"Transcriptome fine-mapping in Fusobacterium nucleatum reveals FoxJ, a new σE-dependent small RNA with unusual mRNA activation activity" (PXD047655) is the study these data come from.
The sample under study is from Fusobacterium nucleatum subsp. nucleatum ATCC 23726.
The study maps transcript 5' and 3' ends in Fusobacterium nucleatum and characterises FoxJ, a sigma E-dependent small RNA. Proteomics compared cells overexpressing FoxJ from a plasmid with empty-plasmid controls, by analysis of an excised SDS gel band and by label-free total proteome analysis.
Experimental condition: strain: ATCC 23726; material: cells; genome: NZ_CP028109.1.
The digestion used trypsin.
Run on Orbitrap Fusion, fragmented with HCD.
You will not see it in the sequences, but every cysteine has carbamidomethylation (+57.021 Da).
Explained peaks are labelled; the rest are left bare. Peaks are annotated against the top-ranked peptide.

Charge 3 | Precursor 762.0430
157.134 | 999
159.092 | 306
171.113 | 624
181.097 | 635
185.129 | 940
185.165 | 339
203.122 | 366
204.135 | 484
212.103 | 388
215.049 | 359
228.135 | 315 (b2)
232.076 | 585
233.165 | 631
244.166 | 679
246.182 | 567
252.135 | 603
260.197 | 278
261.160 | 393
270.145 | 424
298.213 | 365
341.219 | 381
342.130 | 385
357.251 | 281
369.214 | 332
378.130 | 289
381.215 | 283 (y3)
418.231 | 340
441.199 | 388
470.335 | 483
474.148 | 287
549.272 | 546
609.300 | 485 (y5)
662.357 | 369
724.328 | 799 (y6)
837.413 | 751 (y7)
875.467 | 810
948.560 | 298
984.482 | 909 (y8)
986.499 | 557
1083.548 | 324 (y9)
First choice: INEDDFVVPTAVFLDNNFSK 90%
PTMs: none
Molecular formula: C104H154N24O34
Bond coverage: 7 of 19
Protein match: Thioredoxin family protein (HMPREF0397_0930, D5RCJ5)
Measured neutral mass: 2283.107 Da
Residues the ladder does not order: I1-N2, E3-A11, F18-K20